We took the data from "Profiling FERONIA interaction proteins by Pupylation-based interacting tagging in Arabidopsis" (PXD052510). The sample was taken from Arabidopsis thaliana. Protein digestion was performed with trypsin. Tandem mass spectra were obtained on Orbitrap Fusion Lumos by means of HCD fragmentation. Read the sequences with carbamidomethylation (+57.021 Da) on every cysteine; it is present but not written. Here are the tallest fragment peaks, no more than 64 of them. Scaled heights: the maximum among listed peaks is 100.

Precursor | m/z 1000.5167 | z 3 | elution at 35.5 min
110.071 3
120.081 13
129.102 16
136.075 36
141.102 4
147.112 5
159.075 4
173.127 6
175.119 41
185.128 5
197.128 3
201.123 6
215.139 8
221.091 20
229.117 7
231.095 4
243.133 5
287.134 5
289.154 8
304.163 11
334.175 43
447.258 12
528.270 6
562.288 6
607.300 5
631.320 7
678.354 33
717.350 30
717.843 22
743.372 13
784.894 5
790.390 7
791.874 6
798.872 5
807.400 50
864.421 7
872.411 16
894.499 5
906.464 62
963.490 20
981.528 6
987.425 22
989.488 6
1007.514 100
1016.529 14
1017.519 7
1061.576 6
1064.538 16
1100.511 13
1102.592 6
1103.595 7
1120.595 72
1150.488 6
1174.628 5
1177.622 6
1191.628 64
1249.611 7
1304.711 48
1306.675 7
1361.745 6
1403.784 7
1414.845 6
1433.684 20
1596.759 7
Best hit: none found